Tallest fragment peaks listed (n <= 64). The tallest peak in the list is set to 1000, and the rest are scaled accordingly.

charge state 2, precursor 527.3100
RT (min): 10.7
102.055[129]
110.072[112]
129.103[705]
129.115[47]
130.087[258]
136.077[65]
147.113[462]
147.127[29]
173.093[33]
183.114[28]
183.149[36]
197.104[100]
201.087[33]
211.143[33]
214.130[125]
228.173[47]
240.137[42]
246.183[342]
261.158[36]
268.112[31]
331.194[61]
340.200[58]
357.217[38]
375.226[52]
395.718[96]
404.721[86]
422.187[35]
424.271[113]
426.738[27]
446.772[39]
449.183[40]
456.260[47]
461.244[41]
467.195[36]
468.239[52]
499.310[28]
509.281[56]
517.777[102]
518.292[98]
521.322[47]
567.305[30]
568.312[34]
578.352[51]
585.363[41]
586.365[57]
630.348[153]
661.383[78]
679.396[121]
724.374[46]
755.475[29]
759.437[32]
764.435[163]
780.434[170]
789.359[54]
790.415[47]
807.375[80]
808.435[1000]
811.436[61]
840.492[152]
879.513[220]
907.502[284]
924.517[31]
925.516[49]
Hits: {"GRPLPGTEVK": "99%"}
Modifications: none | Theoretical neutral mass: 1052.5978 Da | Error: +7.2 ppm | Cleavages seen: 7 of 9 | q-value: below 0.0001 | Protein: DUF4198 domain-containing protein (GFC01_06440, A0A6N7IRZ9) | Precursor neutral mass: 1052.605 Da | Order not fixed by the main ion series: G1-R2, P3-L4
Fragment annotation: 147.11 is y1; 246.18 is y2; 375.23 is y3; 630.35 is y6; 840.49 is y8; 214.13 is b2; 424.27 is b4; 521.32 is b5; 578.35 is b6; 679.40 is b7; 340.20 is b7++; 808.44 is b8; 404.72 is b8++; 907.50 is b9; 129.10 is y1-H2O; 130.09 is y1-NH3; 228.17 is y2-H2O; 357.22 is y3-H2O; 197.10 is b2-NH3; 661.38 is b7-H2O; 331.19 is b7-H2O++; 790.42 is b8-H2O; 395.72 is b8-H2O++; 879.51 is a9; 183.15 is int PL-CO; 211.14 is int PL; 102.06 is Imm-E; 129.12 is Imm-R

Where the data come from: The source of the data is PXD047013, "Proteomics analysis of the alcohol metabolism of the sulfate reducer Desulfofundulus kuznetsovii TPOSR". The sample was taken from Desulfofundulus sp. TPOSR. Experimental condition: strain: TPOSR (DSM 110707); genome: GCF_011393055.1; material: cells; treatment: lactate (20 mM) as electron donor; time: mid-exponential phase. Proteins were digested with trypsin. Fragmentation: HCD; instrument: Orbitrap Exploris 480.